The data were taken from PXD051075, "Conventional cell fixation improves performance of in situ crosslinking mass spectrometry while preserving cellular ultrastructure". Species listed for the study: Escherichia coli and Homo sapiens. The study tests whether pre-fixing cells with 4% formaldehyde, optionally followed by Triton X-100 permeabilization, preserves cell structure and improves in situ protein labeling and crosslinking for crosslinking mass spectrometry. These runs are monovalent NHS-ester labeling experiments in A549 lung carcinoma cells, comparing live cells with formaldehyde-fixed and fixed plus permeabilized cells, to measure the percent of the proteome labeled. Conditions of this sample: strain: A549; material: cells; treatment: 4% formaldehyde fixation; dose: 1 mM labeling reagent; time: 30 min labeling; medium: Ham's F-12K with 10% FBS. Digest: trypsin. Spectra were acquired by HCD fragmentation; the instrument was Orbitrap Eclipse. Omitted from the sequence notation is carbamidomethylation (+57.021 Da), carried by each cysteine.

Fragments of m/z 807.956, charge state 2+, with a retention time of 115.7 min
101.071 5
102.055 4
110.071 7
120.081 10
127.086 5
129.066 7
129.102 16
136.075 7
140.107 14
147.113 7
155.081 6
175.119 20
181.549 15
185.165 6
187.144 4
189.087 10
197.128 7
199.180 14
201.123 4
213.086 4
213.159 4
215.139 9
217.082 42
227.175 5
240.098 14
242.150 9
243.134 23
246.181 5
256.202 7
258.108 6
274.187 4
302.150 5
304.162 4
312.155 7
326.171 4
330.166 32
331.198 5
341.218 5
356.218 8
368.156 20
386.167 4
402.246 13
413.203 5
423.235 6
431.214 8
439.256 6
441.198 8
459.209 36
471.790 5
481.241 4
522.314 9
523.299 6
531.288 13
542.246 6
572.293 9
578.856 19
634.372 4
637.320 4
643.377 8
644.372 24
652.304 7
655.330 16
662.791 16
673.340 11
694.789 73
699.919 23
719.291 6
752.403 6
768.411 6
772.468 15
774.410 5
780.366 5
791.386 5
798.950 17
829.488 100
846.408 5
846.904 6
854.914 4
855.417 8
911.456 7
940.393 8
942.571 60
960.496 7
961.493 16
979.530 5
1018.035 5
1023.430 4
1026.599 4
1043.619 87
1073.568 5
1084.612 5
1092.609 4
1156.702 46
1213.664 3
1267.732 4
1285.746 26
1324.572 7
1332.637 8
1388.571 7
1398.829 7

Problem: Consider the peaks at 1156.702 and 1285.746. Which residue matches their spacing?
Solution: Between the peaks lies a gap of 129.044, matching glutamate (E), for which the residue mass is 129.043.

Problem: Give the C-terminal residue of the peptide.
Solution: R (arginine).

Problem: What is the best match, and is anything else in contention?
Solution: SELELTLGKLEQVR
Confidence: near certain
Also possible: none close

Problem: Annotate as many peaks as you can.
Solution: {"829.49": "y7", "1043.62": "y9", "942.57": "y8", "1156.70": "y10", "217.08": "b2", "459.21": "b4", "330.17": "b3", "1285.75": "y11", "644.37": "y5", "243.13": "internal EL", "699.92": "y12 2+", "175.12": "y1", "578.86": "y10 2+", "798.95": "prec-H2O 2+", "655.33": "b6-H2O", "772.47": "y6", "240.10": "internal EQ-H2O", "531.29": "y4", "402.25": "y3", "673.34": "b6", "189.09": "a2", "572.29": "b5", "215.14": "internal LT", "522.31": "y9 2+", "431.21": "a4", "643.38": "y11 2+", "356.22": "internal LEL", "441.20": "b4-H2O", "312.16": "b3-H2O", "1398.83": "y12", "197.13": "internal LT-H2O", "768.41": "b7-H2O", "258.11": "internal EQ", "101.07": "Imm-Q", "471.79": "y8 2+", "274.19": "y2", "634.37": "y11-H2O 2+", "187.14": "internal LT-CO", "1026.60": "y9-NH3", "1267.73": "y11-H2O", "102.06": "Imm-E", "1213.66": "b11"}

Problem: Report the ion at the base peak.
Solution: The ion at m/z 829.488 is y7, corresponding to the last 7 residues (GKLEQVR), charge 1+.